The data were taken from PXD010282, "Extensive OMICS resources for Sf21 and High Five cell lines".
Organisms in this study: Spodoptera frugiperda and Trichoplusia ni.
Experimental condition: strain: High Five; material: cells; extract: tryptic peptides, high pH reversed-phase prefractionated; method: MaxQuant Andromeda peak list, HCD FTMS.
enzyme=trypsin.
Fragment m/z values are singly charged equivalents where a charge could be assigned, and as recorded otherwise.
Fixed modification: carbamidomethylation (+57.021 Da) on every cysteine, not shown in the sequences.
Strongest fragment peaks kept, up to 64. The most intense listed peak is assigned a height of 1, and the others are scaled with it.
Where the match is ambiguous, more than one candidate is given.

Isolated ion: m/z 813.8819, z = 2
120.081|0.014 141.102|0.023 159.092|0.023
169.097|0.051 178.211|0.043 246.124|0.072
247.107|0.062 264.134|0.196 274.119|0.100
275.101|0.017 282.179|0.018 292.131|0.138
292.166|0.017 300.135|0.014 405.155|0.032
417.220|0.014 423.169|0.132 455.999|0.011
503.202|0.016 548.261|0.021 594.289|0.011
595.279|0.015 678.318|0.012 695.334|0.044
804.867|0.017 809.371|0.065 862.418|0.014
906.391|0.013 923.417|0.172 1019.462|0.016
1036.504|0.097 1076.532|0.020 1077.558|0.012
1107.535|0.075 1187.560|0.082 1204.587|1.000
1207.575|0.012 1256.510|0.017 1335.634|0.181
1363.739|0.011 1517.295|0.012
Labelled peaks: imm F = 120.081, int(PA-CO) = 141.102, int(PA) = 169.097, a2 = 264.134, b2-H2O = 274.119, b2-NH3 = 275.101, int(PAL) = 282.179, b2 = 292.131, int(MPA) = 300.135, b3-H2O = 405.155, y3 = 417.220, b3 = 423.169, b4-NH3 = 503.202, y4 = 548.261, y10-NH3 2+ = 594.289, y5 = 695.334, p-H2O 2+ = 804.867, y6 = 809.371, y7-NH3 = 906.391, y7 = 923.417, y8-NH3 = 1019.462, y8 = 1036.504, y9 = 1107.535, y10-NH3 = 1187.560, y10 = 1204.587, y11 = 1335.634
Potential peptides:
1. QYMPALNNFMNRQ (99%)
PTMs: none | Molecular formula: C70H107N21O20S2 | Intensity explained: 88% | Cleavages seen: 9 of 12 | Protein match: Exopolyphosphatase PRUNE1 (LOC113491632, A0A7E5V895) | Protein positions: 380-392 | Protein's organism: Trichoplusia ni | Order not fixed by the main ion series: Q1-Y2, N11-Q13